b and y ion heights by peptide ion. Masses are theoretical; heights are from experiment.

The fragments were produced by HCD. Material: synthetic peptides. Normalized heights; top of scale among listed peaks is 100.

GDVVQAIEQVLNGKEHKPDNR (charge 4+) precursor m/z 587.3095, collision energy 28
173.056, 12 [b2]
175.119, 4 [y1]
272.124, 67 [b3]
289.162, 28 [y2]
315.172, 4 [y5^2]
371.193, 19 [b4]
383.701, 7 [y6^2]
448.223, 1 [y7^2]
499.251, 3 [b5]
501.242, 17 [y4]
512.270, 3 [y8^2]
540.781, 9 [y9^2]
555.289, 7 [y14^3]
570.288, 4 [b6]
592.983, 13 [y15^3]
597.802, 9 [y10^2]
616.662, 43 [y16^3]
629.337, 4 [y5]
654.344, 100 [y11^2]
659.348, 45 [y17^3]
686.692, 3 [b19^3]
692.371, 43 [y18^3]
703.879, 13 [y12^2]
725.394, 8 [y19^3]
726.396, 11 [b14^2]
766.395, 4 [y6]
767.908, 12 [y13^2]
832.429, 21 [y14^2]
888.971, 9 [y15^2]
924.490, 19 [y16^2]
988.519, 1 [y17^2]

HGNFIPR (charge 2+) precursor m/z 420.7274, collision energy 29
175.119, 5 [y1]
195.088, 29 [b2]
272.172, 13 [y2]
309.131, 5 [b3]
385.256, 5 [y3]
456.199, 6 [b4]
532.324, 11 [y4]
569.283, 8 [b5]
646.367, 30 [y5]
703.389, 100 [y6]

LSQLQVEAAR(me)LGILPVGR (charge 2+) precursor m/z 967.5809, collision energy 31
175.119, 20 [y1]
329.182, 33 [b3]
428.262, 41 [y4]
442.266, 49 [b4]
541.346, 19 [y5]
568.867, 100 [y11^2]
570.325, 18 [b5]
640.870, 5 [b12^2]
669.393, 8 [b6]
682.922, 11 [y13^2]
711.451, 21 [y7]
746.952, 18 [y14^2]
798.436, 5 [b7]
803.494, 21 [y15^2]
824.535, 21 [y8]
867.523, 6 [y16^2]
911.039, 7 [y17^2]
940.510, 6 [b9]
1110.627, 8 [b10]
1136.726, 6 [y11]
1492.896, 31 [y14]
1506.900, 28 [b14]
1760.043, 7 [b17]

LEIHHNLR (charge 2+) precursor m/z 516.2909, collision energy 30
175.119, 11 [y1]
243.134, 46 [b2]
270.156, 6 [y4^2]
288.203, 5 [y2]
338.686, 82 [y5^2]
356.218, 2 [b3]
395.228, 66 [y6^2]
402.246, 22 [y3]
459.749, 26 [y7^2]
493.277, 15 [b4]
539.305, 100 [y4]
630.336, 4 [b5]
676.364, 59 [y5]
744.379, 3 [b6]
789.448, 33 [y6]
857.463, 4 [b7]
918.490, 8 [y7]

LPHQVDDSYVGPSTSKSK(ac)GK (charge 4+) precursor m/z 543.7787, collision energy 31
147.113, 4 [y1]
204.134, 4 [y2]
321.182, 3 [y9^3]
345.682, 2 [b6^2]
348.203, 2 [b3]
374.240, 2 [y3]
389.227, 2 [y7^2]
403.196, 4 [b7^2]
432.743, 5 [y8^2]
446.712, 4 [b8^2]
461.272, 5 [y4]
476.262, 2 [b4]
481.269, 31 [y9^2]
509.780, 100 [y10^2]
559.314, 58 [y11^2]
575.330, 2 [b5]
589.367, 3 [y5]
640.846, 12 [y12^2]
676.399, 6 [y6]
684.362, 4 [y13^2]
687.008, 2 [y19^3]
690.357, 2 [b6]
741.875, 4 [y14^2]
777.446, 7 [y7]
805.384, 4 [b7]
864.479, 9 [y8]
892.416, 16 [b8]
961.531, 3 [y9]
1018.553, 7 [y10]
1055.479, 11 [b9]

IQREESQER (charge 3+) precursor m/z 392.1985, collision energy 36
175.119, 100 [y1]
304.162, 9 [y2]
432.220, 20 [y3]
467.223, 21 [y7^2]
519.252, 40 [y4]
531.252, 68 [y8^2]
648.295, 19 [y5]
777.337, 29 [y6]

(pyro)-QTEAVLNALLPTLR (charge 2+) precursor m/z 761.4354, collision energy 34
175.119, 30 [y1]
213.087, 9 [b2]
288.203, 8 [y2]
342.130, 50 [b3]
413.167, 100 [b4]
486.303, 79 [y4]
512.235, 37 [b5]
599.388, 30 [y5]
625.319, 8 [b6]
712.472, 26 [y6]
783.509, 24 [y7]
810.399, 35 [b8]
897.552, 57 [y8]
1010.636, 65 [y9]
1109.704, 6 [y10]

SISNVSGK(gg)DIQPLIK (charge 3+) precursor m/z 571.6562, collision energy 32
147.113, 28 [y1]
201.123, 45 [b2]
260.197, 27 [y2]
288.155, 5 [b3]
373.281, 7 [y3]
402.198, 4 [b4]
470.334, 100 [y4]
501.267, 5 [b5]
534.824, 9 [y8^2]
563.335, 9 [y9^2]
598.392, 18 [y5]
606.851, 24 [y10^2]
656.385, 15 [y11^2]
711.476, 24 [y6]
756.923, 36 [y13^2]
826.503, 59 [y7]
887.458, 3 [b8]
1068.641, 12 [y8]
1125.663, 35 [y9]
1212.695, 52 [y10]
1311.763, 5 [y11]

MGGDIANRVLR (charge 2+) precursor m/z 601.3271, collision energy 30
175.119, 53 [y1]
189.069, 5 [b2]
246.091, 2 [b3]
288.203, 6 [y2]
361.118, 14 [b4]
364.730, 2 [y6^2]
387.271, 7 [y3]
421.272, 100 [y7^2]
457.729, 2 [b9^2]
474.202, 2 [b5]
507.296, 8 [y9^2]
514.271, 2 [b10^2]
535.807, 3 [y10^2]
815.383, 6 [b8]
914.451, 6 [b9]
1027.535, 23 [b10]